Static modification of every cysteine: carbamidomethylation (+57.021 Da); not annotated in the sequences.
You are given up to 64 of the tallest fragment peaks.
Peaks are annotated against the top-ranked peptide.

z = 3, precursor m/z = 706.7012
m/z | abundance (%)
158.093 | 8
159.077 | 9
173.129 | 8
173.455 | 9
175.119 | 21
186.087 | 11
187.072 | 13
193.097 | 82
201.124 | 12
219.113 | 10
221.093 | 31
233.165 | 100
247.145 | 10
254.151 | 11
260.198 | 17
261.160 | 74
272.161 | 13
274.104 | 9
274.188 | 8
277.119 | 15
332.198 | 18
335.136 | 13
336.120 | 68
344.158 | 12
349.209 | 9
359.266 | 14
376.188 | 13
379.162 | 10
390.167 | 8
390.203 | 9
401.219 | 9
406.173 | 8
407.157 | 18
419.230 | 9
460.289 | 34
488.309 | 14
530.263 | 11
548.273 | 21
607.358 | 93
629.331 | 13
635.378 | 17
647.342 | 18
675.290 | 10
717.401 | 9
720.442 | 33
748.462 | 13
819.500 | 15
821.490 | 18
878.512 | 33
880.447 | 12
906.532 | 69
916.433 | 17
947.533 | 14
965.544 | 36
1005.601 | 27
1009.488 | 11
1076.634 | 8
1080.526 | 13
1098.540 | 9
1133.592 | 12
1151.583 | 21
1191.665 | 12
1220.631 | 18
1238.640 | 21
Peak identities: {"175.119": "y1 +R", "274.188": "y2 +V", "460.289": "y4 +SV", "607.358": "y5 +F", "720.442": "y6 +I", "821.490": "y7 +T", "878.512": "y8 +G", "965.544": "y9 +S", "1238.640": "y12 +SGE", "261.160": "b2 +LF", "717.401": "b7", "158.093": "y1-NH3", "947.533": "y9-H2O", "1133.592": "y11-H2O", "1220.631": "y12-H2O", "629.331": "b6-NH3", "233.165": "a2", "159.077": "int(SA)", "173.129": "int(IS-CO)", "186.087": "int(AN)", "187.072": "int(GE)", "201.124": "int(IS)", "254.151": "int(ISA-H2O)", "272.161": "int(ISA)", "274.104": "int(SGE)", "344.158": "int(SANA)", "379.162": "int(AYSG)", "419.230": "int(FISA)"}
Match: LFISANAYSGESGTIFSVVR
Certainty: 99%
Also possible: -
PTMs: none
Molecular formula: C96H148N24O30
Intensity explained: 49%
Bonds covered: 11 of 19
Organism: Fusobacterium nucleatum
Order not fixed by the main ion series: L1-F2, I3-A7, S9-E11, S17-V18

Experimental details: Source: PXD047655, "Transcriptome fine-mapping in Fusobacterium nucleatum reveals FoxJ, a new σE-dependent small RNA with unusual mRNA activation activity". Material from Fusobacterium nucleatum subsp. nucleatum ATCC 23726 was analysed. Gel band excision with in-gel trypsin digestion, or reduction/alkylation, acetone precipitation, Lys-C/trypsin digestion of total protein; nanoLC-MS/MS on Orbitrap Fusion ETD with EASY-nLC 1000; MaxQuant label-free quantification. The sample: strain: ATCC 23726; material: cells; genome: NZ_CP028109.1. Enzyme used for proteolysis: trypsin. The fragmentation method was HCD, and the measurements were made on Orbitrap Fusion.